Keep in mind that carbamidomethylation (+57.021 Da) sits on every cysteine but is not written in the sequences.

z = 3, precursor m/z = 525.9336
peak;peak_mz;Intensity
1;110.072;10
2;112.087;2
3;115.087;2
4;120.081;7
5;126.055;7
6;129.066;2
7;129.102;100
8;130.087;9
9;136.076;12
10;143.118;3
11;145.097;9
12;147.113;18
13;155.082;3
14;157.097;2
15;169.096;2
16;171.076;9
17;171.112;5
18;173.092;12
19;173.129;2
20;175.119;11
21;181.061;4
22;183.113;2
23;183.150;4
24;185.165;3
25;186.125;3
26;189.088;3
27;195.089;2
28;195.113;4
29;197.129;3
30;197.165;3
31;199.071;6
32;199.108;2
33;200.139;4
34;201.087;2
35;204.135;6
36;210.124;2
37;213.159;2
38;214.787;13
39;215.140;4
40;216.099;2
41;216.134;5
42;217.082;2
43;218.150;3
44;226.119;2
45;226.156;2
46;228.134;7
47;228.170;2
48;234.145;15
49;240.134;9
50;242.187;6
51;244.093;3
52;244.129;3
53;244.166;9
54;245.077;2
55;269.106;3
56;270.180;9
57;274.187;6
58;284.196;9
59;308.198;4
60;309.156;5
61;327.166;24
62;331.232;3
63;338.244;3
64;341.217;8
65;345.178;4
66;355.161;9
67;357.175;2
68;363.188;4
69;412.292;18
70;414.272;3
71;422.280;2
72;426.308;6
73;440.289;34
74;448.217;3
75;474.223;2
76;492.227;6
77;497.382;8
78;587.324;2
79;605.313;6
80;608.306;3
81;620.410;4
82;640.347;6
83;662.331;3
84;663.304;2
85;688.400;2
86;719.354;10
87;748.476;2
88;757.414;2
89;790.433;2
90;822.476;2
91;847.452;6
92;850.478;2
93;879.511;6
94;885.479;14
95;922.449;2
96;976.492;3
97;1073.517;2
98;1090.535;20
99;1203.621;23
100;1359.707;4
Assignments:
147.11  y1+
234.15  y2+
363.19  y3+
492.23  y4+
605.31  y5+
719.35  y6+
847.45  y7+
976.49  y8+
1090.54  y9+
1203.62  y10+
1359.71  y12+
217.08  b2+
129.10  y1-H2O+
130.09  y1-NH3+
216.13  y2-H2O+
345.18  y3-H2O+
173.09  y3-H2O++
474.22  y4-H2O+
1073.52  y9-NH3+
199.07  b2-H2O+
355.16  b4-H2O+
189.09  a2+
226.12  internal-SGV-H2O
244.13  internal-SGV
270.18  internal-GVI
357.18  internal-INE
Possible identities:
- ESGVINEKNIEESK (99%)
Molecular formula: C65H110N18O27; Calculated monoisotopic mass: 1574.7788 Da; Explained intensity: 42%; Backbone bonds with an ion: 11 of 13; Precursor neutral mass: 1574.779 Da

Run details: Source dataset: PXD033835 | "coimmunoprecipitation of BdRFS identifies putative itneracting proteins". Sample species: Brachypodium distachyon. Sample conditions: material: leaf; health: healthy; extract: co-immunoprecipitation eluate, in-gel trypsin digest. Digest: trypsin. The instrument used was Q Exactive HF. Fragments with a clear isotope pattern were recalculated as singly charged ions.